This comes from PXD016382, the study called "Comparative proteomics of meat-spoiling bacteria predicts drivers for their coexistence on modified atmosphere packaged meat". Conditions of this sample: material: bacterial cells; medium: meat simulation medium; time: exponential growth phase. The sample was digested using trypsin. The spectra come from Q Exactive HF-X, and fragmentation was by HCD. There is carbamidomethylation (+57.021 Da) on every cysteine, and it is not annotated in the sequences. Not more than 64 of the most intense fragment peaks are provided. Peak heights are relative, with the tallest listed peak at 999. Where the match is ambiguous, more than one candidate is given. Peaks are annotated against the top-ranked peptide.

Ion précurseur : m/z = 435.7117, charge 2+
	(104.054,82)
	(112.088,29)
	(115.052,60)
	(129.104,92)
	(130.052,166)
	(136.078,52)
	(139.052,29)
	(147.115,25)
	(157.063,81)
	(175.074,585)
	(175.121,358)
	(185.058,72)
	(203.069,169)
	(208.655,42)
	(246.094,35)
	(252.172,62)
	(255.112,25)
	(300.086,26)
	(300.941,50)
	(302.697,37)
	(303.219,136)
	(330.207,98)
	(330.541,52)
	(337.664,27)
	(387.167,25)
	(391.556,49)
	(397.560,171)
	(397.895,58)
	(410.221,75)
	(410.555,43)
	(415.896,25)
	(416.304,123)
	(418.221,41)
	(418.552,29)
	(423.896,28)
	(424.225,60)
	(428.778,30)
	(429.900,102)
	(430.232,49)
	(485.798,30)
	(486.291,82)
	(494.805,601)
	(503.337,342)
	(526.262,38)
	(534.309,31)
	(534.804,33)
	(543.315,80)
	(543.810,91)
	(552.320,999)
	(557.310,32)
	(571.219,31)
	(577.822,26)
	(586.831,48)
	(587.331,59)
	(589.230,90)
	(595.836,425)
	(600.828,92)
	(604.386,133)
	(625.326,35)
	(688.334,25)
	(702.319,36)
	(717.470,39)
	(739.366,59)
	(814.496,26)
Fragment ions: y1 +K 147.115, y5 625.326, y6 +N 739.366, b2 +MN 246.094, y4-NH3++ 255.112, immonium M 104.054, immonium Y 136.078
Likeliest peptide: MNVSYEK (good)
Formula: C37H59N9O13S | Calculated monoisotopic mass: 869.3953 Da | Mass error: +15.5 ppm | Explained intensity: 5% | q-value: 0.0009 | From protein: Peptide chain release factor 3 (prfC, A0AAW9K0V8) | Protein positions: 384-390 | Stretches of unproven order: V3-E6